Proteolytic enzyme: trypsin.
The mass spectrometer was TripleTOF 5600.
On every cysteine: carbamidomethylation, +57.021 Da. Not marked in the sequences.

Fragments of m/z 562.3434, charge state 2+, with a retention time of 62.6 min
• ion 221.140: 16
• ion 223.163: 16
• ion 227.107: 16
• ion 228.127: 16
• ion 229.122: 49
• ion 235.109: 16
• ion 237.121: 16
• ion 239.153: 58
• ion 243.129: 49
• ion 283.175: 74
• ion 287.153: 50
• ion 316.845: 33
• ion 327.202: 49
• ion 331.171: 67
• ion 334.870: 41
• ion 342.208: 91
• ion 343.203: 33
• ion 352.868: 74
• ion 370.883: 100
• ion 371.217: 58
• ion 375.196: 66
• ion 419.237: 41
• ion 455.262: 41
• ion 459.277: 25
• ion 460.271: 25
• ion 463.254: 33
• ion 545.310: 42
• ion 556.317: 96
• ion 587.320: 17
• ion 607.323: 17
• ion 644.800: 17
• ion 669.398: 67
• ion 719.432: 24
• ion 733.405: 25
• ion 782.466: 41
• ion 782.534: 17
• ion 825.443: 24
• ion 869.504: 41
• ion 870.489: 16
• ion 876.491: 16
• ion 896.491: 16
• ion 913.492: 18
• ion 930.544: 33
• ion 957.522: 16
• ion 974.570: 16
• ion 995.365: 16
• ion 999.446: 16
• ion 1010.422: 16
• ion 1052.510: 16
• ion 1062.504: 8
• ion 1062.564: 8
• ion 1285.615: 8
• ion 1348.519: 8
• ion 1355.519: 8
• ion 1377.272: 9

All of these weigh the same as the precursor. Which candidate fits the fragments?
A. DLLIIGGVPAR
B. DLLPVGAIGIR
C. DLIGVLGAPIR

Which one? A, DLLIIGGVPAR.

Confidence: very strong, 98%
Assignments: 229.122 -> b2; 342.208 -> b3; 343.203 -> y3; 556.317 -> y6; 669.398 -> y7